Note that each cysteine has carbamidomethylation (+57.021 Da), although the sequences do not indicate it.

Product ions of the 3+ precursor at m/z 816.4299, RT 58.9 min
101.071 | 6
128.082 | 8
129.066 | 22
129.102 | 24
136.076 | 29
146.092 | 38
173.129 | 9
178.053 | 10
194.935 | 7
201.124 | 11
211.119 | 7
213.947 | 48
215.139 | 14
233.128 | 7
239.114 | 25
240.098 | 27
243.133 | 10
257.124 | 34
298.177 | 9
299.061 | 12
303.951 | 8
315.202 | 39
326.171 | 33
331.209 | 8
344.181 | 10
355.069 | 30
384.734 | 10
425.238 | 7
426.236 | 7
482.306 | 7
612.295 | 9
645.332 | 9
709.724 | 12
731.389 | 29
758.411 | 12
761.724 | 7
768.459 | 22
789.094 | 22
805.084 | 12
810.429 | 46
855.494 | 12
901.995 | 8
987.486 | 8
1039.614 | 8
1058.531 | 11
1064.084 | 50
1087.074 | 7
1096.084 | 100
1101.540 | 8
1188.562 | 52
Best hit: QQPYQM(+15.99)RPSLYALSPVKEPAK
Confidence: high
Elemental formula: C110H175N29O32S | Calculated mass: 2446.2679 Da | Mass error: +0.0 ppm | Intensity explained: 51% | Bond coverage: 6 of 20 | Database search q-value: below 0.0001 | Protein match: Synaptopodin (Synpo, Q8CC35) | Protein's organism: Mus musculus | Stretches of unproven order: P3-Q5, M6-Y11, A12-L13, P15-E18, P19-K21
Annotation:
101.071 | 6 a1
128.082 | 8 unassigned
129.066 | 22 unassigned
129.102 | 24 y1-H2O
136.076 | 29 imm. Y
146.092 | 38 unassigned
173.129 | 9 unassigned
178.053 | 10 unassigned
194.935 | 7 unassigned
201.124 | 11 y2-NH3
211.119 | 7 unassigned
213.947 | 48 unassigned
215.139 | 14 unassigned
233.128 | 7 unassigned
239.114 | 25 b2-H2O
240.098 | 27 b2-NH3
243.133 | 10 unassigned
257.124 | 34 b2
298.177 | 9 y3-NH3
299.061 | 12 unassigned
303.951 | 8 unassigned
315.202 | 39 y3
326.171 | 33 unassigned
331.209 | 8 unassigned
344.181 | 10 unassigned
355.069 | 30 unassigned
384.734 | 10 y7^2+
425.238 | 7 unassigned
426.236 | 7 y4-H2O
482.306 | 7 unassigned
612.295 | 9 unassigned
645.332 | 9 unassigned
709.724 | 12 unassigned
731.389 | 29 unassigned
758.411 | 12 unassigned
761.724 | 7 unassigned
768.459 | 22 y7
789.094 | 22 unassigned
805.084 | 12 unassigned
810.429 | 46 parent-H2O^3+
855.494 | 12 y8
901.995 | 8 y16^2+
987.486 | 8 unassigned
1039.614 | 8 y10
1058.531 | 11 b18-NH3^2+
1064.084 | 50 y19-CH4SO^2+
1087.074 | 7 y19-H2O^2+
1096.084 | 100 y19^2+
1101.540 | 8 unassigned
1188.562 | 52 unassigned

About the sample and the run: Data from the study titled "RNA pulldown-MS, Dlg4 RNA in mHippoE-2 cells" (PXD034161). The sample comes from Mus musculus. Recorded for this sample: strain: mHippoE-2; material: hippocampal cell line lysate; extract: RNA pulldown, streptavidin-agarose, biotin elution. Digestion was done with trypsin. The spectra were recorded on Q Exactive HF.